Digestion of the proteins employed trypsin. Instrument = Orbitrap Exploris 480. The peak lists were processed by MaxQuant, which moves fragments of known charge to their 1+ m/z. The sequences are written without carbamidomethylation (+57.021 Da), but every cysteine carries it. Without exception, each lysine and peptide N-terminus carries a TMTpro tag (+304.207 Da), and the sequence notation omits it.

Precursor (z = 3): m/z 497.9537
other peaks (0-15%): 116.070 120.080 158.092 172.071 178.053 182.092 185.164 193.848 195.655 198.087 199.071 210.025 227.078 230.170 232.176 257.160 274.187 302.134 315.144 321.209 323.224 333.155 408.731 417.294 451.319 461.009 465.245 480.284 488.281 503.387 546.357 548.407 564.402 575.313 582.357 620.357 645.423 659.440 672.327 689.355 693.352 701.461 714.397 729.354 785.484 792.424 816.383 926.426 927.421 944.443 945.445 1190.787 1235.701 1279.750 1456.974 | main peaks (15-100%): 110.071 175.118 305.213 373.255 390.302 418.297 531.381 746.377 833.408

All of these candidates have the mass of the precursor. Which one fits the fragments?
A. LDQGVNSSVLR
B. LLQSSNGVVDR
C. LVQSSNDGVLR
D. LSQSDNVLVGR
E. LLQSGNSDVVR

E. Compare the matched b and y ions: 2 for A, 7 for B, 3 for C, 2 for D and 11 for E.

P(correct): 99%
Labelled peaks: 175.118 [y1], 274.187 [y2], 373.255 [y3], 488.281 [y4], 575.313 [y5], 689.355 [y6], 746.377 [y7], 833.408 [y8], 418.297 [b1], 531.381 [b2], 659.440 [b3], 158.092 [y1-NH3], 257.160 [y2-NH3], 672.327 [y6-NH3], 729.354 [y7-NH3], 816.383 [y8-NH3], 944.443 [y9-NH3], 785.484 [b5-H2O], 390.302 [a1], 503.387 [a2], 172.071 [int GN], 302.134 [int SDV], 305.213 [tag ion]